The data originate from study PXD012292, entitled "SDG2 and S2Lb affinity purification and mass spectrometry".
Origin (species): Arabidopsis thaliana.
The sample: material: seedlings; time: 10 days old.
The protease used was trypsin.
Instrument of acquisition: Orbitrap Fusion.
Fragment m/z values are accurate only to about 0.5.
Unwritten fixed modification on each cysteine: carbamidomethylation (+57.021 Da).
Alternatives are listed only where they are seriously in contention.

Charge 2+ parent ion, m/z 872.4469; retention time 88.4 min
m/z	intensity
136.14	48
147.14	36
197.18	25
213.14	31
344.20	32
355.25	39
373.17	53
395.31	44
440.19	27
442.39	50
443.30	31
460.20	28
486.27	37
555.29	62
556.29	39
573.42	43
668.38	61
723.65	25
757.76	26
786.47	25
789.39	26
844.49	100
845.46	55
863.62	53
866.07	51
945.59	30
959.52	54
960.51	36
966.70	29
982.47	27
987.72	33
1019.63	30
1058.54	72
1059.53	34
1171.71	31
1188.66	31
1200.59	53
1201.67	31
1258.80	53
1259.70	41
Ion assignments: 147.14 -> y(1); 844.49 -> y(8); 959.52 -> y(9); 1058.54 -> y(10); 1171.71 -> y(11); 1258.80 -> y(12); 213.14 -> b(2); 373.17 -> b(3); 486.27 -> b(4); 573.42 -> b(5); 555.29 -> b(5)-H2O; 668.38 -> b(6)-H2O; 355.25 -> y(3)-H2O or b(3)-H2O; 863.62 -> precursor-H2O(2+); 845.46 -> y(8) M+1; 960.51 -> y(9) M+1; 1059.53 -> y(10) M+1; 1259.70 -> y(12) M+1
Candidate sequences:
* [+26.0157]-VSCLSIVDPGDSDIIK - 85%
Modifications: an acetaldehyde adduct on the N-terminus
Calculated mass: 1742.8761 Da
Error: +1.8 ppm
Explained intensity: 55%
Cleavages seen: 8 of 15
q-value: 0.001
Stretches of unproven order: V1-S2, P9-I15